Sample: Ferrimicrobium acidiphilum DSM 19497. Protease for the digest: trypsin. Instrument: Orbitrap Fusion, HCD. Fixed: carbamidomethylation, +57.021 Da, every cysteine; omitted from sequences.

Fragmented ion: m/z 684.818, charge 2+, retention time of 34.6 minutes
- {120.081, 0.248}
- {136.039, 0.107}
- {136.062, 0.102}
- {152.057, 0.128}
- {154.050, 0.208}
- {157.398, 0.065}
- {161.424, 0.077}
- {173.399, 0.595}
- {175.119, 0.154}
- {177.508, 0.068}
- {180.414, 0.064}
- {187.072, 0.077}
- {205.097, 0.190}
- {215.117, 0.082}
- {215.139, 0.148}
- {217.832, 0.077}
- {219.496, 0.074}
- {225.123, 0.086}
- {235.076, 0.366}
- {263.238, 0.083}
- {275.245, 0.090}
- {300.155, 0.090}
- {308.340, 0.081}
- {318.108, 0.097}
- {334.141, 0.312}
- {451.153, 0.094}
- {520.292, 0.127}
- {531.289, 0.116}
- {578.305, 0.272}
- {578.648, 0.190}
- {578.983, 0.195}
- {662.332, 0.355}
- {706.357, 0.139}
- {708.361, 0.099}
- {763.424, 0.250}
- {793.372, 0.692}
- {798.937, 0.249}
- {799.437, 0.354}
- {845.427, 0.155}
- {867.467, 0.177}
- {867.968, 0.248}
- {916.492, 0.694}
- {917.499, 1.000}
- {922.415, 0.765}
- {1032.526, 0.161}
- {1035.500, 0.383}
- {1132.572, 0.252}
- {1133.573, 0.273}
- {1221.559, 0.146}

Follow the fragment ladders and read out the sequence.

Precursor neutral mass is 1367.621 Da (m/z 684.818, charge state 2+).

y series, reading in from the C-terminus, initial value water plus a proton (19.018):
y1 175.119: +156.101 = R
y? 531.289: +356.170 = a gap, left open
y? 662.332: +131.043 = M
y? 793.372: +131.040 = M
y? 922.415: +129.043 = E
y? 1035.500: +113.085 = L/I
y? 1221.559: +186.059 = a mass that would fit A + D, or E + G
Subtract the last y ion from the whole peptide (MH+): 147.07 = F

b ions in order from the N-terminus, measured from a proton (1.007):
b2 205.097: +204.090 = a mass that would fit F + G
b3 334.141: +129.044 = E

Across the two ladders, b 205.097 to the complement of y 1221.559: 57.02 = G

Putting the steps together: FGELEMM(356.170 Da)R. This is not a full sequence. Mass does not tell L from I, so L stands for either.

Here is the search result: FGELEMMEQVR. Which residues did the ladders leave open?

- EQV: calculated 356.170, observed 356.170
Whole peptide: calculated 1367.621 Da, measured 1367.621.

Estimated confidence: 99%
Peak annotations: 120.08 Imm-F; 175.12 y1; 205.10 b2; 300.16 internal GEL; 334.14 b3; 531.29 y4; 662.33 y5; 793.37 y6; 922.42 y7; 1035.50 y8; 1221.56 y10
Probable second peptide in the scan: SM[Oxidation]TDPIADMLTR, 2+, precursor 683.82. Ions: 235.08 b2; 451.15 b4; 520.29 y4; 706.36 y6; 916.49 y8; 1132.57 y10